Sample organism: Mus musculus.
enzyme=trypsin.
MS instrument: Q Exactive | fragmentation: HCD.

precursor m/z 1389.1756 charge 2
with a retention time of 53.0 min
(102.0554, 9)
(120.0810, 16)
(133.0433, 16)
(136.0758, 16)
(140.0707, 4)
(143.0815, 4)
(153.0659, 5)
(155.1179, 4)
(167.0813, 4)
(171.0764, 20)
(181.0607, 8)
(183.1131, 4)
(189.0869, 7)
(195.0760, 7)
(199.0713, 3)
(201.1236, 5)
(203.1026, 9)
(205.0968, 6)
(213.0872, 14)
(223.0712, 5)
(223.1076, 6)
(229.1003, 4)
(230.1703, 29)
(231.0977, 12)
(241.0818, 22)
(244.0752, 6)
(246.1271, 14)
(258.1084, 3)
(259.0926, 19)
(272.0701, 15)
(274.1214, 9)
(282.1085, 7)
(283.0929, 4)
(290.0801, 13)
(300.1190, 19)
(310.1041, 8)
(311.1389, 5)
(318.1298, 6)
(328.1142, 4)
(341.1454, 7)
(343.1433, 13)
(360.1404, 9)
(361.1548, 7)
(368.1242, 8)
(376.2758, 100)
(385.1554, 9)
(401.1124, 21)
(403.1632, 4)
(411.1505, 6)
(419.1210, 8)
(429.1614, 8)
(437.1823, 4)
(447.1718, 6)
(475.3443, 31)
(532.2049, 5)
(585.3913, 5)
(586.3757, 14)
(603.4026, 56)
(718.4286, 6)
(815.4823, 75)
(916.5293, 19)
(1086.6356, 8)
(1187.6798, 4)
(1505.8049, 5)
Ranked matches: {"STEEC[+57.0215]LSYFGVSETTGLTPDQVK[+229.1629]": "99%"}
Modifications: carbamidomethylation on C5 and a TMT 6/10/11-plex tag on K23
Calculated mass: 2776.3316 Da
Error: +1.8 ppm
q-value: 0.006
Protein match: Sarcoplasmic/endoplasmic reticulum calcium ATPase 1 (Atp2a1, Q8R429)
Protein's organism: Mus musculus
Order not shown by the fragments: S1-T2, C5-T14, G16-L17
Assignments: imm(E) at 102.0554; imm(F) at 120.0810; imm(C(cam)) at 133.0433; imm(Y) at 136.0758; b2-H2O at 171.0764; int LS-H2O at 183.1131; b2 at 189.0869; int LS at 201.1236; int TT at 203.1026; int FG at 205.0968; int PD at 213.0872; whole tag at 230.1703; int TE at 231.0977; int EE-H2O at 241.0818; int C[+57.0215]L-CO at 246.1271; int EE at 259.0926; int EC[+57.0215]-H2O at 272.0701; int C[+57.0215]L at 274.1214; int EC[+57.0215] at 290.0801; b3-H2O at 300.1190; int YF at 311.1389; b3 at 318.1298; int PDQ at 341.1454; int C[+57.0215]LS-H2O at 343.1433; int TEE at 360.1404; int C[+57.0215]LS at 361.1548; y1 at 376.2758; int EC[+57.0215]L-H2O at 385.1554; int EEC[+57.0215]-H2O at 401.1124; int EC[+57.0215]L at 403.1632; int EEC[+57.0215] at 419.1210; b4-H2O at 429.1614; b4 at 447.1718; y2 at 475.3443; int EEC[+57.0215]L at 532.2049; y3-H2O at 585.3913; y3-NH3 at 586.3757; y3 at 603.4026; y4 at 718.4286; y5 at 815.4823; y6 at 916.5293; y8 at 1086.6356; y9 at 1187.6798